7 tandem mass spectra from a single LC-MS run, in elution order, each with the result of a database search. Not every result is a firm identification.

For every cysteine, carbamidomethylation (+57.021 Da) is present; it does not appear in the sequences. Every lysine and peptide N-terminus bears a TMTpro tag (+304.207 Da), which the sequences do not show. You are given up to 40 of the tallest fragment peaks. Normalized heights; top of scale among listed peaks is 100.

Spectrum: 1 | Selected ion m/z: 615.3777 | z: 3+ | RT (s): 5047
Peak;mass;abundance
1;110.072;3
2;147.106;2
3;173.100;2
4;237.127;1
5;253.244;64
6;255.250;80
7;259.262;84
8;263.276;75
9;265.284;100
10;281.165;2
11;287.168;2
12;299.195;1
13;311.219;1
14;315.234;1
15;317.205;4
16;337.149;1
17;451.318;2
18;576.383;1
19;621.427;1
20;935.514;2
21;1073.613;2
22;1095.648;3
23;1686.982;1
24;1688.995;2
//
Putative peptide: KGWDQGLK
Match probability: 0.45
Other possibilities: something else (confidence 0.55)
Peak assignments:
ion	m/z
b4+	1095.65
y1+	451.32
y3+	621.43
y3++	311.22

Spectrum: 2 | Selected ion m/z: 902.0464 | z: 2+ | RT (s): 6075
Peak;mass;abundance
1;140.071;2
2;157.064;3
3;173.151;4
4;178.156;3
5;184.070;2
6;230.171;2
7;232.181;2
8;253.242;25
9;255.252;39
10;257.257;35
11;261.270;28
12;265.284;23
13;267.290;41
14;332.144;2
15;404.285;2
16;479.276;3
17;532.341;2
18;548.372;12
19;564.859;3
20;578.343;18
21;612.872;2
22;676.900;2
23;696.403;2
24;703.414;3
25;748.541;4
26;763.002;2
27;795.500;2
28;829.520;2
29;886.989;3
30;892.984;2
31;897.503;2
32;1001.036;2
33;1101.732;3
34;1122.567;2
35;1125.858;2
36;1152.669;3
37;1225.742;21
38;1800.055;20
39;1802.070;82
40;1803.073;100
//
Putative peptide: SSVPPPSVSLPK
Match probability: 0.35
Other possibilities: something else (confidence 0.65)
Peak assignments:
ion	m/z
p+	1803.07
y9+	1225.74
b3+	578.34
y2+	548.37
b2+	479.28

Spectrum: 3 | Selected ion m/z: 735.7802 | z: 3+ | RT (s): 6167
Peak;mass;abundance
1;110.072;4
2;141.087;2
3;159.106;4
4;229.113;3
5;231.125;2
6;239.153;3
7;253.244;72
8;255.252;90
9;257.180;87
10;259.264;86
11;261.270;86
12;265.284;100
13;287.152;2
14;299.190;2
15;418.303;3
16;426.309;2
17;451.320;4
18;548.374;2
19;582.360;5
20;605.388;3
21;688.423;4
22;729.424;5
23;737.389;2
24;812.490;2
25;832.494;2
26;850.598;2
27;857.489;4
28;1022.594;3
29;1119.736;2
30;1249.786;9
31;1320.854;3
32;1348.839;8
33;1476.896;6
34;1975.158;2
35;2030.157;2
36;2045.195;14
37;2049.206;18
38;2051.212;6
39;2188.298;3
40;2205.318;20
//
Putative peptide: LKPNTSVQFMK
Match probability: 0.90
Intensity explained: 10%
Peak assignments:
ion	m/z
p+	2205.32
b6+	1249.79
b7+	1348.84
b8+	1476.90
y2+	582.36
y3+	729.42
y4+	857.49
y1+	451.32
a7+	1320.85
b1+	418.30
b2+	850.60
b9++	812.49

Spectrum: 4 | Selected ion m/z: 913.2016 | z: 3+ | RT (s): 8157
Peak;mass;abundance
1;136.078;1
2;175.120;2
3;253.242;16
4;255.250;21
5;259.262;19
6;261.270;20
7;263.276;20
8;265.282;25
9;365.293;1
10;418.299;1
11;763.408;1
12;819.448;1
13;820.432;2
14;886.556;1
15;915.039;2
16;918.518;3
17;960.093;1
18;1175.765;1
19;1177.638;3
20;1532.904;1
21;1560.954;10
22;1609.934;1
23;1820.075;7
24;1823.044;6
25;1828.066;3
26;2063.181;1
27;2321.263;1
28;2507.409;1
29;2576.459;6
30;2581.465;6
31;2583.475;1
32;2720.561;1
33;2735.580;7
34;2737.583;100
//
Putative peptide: IQESGVPLKPLFGPGYTGIR
Match probability: 0.90
Intensity explained: 46% | From protein: Ubiquitin carboxyl-terminal hydrolase (Usp5, A0A8C2QCW6)
Peak assignments:
ion	m/z
p+	2737.58
b9+	1560.95
y14+	1820.08
y11+	1177.64
b6+	918.52
y1+	175.12
y8+	820.43
y12+	1609.93
y17+	2063.18
Y immonium	136.08
b1+	418.30
b5+	819.45
y7+	763.41

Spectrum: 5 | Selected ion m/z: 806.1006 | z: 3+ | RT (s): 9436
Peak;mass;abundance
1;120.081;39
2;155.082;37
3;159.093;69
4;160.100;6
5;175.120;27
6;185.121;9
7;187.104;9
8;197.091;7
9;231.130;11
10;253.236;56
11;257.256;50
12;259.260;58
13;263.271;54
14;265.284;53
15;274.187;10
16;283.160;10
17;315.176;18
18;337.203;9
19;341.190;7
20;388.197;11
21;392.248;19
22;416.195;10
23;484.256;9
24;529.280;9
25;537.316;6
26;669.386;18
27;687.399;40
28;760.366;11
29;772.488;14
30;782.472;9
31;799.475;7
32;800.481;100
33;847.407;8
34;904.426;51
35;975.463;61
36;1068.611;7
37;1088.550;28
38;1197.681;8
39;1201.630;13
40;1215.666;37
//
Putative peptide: SPPTLPGNFLIAGSWANDVR
Match probability: 0.99
Intensity explained: 61% | From protein: mRNA export factor (Rae1, G3HBL0)
Peak assignments:
ion	m/z
b5+	800.48
W immonium	159.09
y9+	975.46
y8+	904.43
b4+	687.40
F immonium	120.08
internal PG	155.08
b9+	1215.67
y10+	1088.55
y1+	175.12
b1+	392.25
b4-H2O+	669.39
a5+	772.49
y11+	1201.63
y6+	760.37
internal PGNF	416.20
y2+	274.19
internal PGNFL	529.28
b5-H2O+	782.47
y7+	847.41
b8+	1068.61

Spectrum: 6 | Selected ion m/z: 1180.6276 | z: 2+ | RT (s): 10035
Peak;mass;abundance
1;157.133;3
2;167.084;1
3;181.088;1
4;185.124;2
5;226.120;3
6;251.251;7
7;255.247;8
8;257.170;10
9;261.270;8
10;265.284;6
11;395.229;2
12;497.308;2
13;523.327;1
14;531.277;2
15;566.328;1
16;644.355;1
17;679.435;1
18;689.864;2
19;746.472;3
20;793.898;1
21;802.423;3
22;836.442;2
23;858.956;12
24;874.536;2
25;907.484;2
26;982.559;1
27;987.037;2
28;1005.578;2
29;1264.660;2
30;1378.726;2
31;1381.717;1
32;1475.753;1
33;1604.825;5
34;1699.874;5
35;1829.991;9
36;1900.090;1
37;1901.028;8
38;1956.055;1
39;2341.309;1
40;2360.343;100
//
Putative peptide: QLTVQMMQNPQILAALQE
Match probability: 0.99
Intensity explained: 17%
Peak assignments:
ion	m/z
b13+	1829.99
b14+	1901.03
b12-NH3+	1699.87
b4+	746.47
b9+	1378.73
b5+	874.54
b8+	1264.66
y5+	531.28
b6+	1005.58
y6+	644.36
y9+	982.56
b10+	1475.75

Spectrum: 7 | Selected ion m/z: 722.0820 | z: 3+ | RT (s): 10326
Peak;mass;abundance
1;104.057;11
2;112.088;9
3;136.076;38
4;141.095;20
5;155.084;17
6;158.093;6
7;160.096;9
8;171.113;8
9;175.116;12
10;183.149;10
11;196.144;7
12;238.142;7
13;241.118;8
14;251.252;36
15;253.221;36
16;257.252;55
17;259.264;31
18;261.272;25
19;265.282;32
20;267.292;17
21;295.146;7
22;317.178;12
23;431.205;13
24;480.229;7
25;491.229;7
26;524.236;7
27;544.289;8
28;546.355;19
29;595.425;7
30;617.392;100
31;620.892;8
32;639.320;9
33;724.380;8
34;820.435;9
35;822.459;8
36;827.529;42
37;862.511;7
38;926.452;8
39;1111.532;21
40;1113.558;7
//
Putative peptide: AIGAPLLLGAGAMYLWSR
Match probability: 0.90
Intensity explained: 40%
Peak assignments:
ion	m/z
b4+	617.39
b6+	827.53
Y immonium	136.08
y10+	1111.53
b3+	546.36
y3-NH3+	431.21
y1+	175.12
R-NH3 immonium	112.09
y7+	926.45
y5+	724.38
y4-NH3+	544.29
y1-NH3+	158.09

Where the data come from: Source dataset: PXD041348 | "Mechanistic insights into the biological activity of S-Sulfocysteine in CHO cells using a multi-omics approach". Sample organism: Cricetulus griseus. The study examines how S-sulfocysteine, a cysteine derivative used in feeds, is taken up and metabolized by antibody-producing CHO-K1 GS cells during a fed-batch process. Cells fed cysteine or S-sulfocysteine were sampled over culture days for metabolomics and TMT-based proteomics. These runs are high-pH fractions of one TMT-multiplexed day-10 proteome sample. Digestion was done with trypsin. The spectra were recorded on timsTOF Pro.